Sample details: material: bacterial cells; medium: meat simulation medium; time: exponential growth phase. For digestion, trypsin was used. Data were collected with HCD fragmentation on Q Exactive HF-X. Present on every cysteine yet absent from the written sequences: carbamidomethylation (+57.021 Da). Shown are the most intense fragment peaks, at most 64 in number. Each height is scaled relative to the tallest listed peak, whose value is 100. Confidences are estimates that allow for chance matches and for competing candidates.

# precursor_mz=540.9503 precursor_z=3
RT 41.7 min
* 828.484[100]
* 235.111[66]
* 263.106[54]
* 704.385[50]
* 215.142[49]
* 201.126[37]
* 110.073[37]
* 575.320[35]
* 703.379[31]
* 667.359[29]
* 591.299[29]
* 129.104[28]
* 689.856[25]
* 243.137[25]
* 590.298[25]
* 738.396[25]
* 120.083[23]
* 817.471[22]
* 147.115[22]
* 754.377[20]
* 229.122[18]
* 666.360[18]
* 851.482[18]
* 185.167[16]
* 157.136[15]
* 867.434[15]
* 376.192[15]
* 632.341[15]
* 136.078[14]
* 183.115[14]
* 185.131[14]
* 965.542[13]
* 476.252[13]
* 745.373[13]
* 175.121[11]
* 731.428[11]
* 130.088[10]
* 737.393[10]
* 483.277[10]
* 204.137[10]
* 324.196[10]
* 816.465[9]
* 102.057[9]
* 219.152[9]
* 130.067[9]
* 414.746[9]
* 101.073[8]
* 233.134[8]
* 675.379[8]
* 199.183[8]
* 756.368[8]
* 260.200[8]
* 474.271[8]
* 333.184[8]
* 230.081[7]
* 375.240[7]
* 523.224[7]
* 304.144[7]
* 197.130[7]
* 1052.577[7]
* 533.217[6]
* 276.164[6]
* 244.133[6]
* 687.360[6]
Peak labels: [(102.06, "imm E"), (110.07, "imm H"), (175.12, "y1"), (215.14, "a2"), (243.14, "b2"), (375.24, "y3"), (414.75, "y7^2"), (474.27, "y8-18^2"), (483.28, "y8^2"), (575.32, "y10^2"), (632.34, "y11^2"), (689.86, "y12^2"), (731.43, "y6"), (745.37, "y13-18^2"), (754.38, "y13^2"), (828.48, "y7"), (965.54, "y8"), (1052.58, "y9")]
Call: IEDNPSHPGWLVTR
P(correct): 99%
Modified residues: none; Molecular formula: C72H109N21O22; Calculated mass: 1619.8056 Da; Error: +14.5 ppm; Protein: Transcriptional regulatory protein WalR (yycF, A0AAW9JW43); Location: 209-222
Probably mixed in: DFILNGSQGK/2 at m/z 539.79, with y1 147.12, y2 204.14, b2 263.11, b3 376.19, y5 476.25, y6 590.30, y7 703.38, y8 816.47